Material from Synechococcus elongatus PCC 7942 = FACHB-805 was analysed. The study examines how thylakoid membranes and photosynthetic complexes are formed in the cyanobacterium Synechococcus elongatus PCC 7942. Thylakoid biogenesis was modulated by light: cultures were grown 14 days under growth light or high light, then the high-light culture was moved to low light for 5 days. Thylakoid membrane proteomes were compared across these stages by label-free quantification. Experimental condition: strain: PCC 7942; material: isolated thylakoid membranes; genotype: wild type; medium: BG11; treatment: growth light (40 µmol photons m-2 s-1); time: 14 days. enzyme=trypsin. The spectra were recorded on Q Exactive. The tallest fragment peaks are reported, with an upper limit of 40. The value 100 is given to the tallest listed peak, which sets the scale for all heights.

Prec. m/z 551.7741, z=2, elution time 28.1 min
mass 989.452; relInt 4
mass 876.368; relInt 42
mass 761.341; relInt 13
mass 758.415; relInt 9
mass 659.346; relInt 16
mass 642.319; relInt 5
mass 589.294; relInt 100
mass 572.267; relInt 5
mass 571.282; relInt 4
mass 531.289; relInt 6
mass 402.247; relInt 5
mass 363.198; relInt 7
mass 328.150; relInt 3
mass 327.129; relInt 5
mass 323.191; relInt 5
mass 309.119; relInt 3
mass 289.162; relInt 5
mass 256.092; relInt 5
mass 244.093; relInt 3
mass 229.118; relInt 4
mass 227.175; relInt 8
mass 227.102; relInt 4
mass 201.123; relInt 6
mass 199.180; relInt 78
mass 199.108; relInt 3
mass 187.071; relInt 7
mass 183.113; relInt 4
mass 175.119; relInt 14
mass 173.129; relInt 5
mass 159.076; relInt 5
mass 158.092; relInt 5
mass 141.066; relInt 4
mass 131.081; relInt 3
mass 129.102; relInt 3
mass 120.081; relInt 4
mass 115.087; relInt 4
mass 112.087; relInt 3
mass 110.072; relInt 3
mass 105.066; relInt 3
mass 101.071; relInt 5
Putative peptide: LIDGDPETSR
Match probability: 0.99
Next best: nothing close
Modifications: none | Molecular formula: C45H75N13O19 | Theoretical neutral mass: 1101.5302 Da | Precursor error: +3.1 ppm | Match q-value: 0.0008 | Protein's organism: Synechococcus elongatus | Measured neutral mass: 1101.534 Da | Order not fixed by the main ion series: G4-D5, P6-E7, T8-S9
Ion assignments: y1 (175.119), y3 (363.198), y5 (589.294), y7 (761.341), y8 (876.368), y9 (989.452), b2 (227.175), y1-NH3 (158.092), y5-H2O (571.282), y5-NH3 (572.267), a2 (199.180), int(PE-CO) (199.108), int(ID-CO) (201.123), int(PE) (227.102), int(ID) (229.118), int(PET) (328.150), imm. R-NH3 (112.087)